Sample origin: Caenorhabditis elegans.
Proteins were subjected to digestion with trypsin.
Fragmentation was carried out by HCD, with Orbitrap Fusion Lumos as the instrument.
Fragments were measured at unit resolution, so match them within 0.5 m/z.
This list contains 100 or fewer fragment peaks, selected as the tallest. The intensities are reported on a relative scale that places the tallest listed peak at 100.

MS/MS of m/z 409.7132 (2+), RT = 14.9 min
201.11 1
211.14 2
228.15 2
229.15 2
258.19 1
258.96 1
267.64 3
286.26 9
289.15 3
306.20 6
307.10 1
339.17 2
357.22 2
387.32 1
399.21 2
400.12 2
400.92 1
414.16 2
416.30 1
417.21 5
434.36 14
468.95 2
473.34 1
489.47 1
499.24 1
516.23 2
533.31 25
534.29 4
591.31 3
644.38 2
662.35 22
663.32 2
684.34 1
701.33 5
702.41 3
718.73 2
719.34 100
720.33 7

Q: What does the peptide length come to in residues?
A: Residues: 7.

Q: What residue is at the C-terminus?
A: That is arginine (R).

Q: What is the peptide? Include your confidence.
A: VGEVQMR
Confidence: 0.99
Could also be: nothing close

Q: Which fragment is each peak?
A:
- b3, 286.26
- y2-NH3, 289.15
- y2, 306.20
- y3-NH3, 417.21
- y3, 434.36
- y4-NH3, 516.23
- y4, 533.31
- y4 iso1, 534.29
- y5, 662.35
- y5 iso1, 663.32
- y6-H2O, 701.33
- y6, 719.34
- y6 iso1, 720.33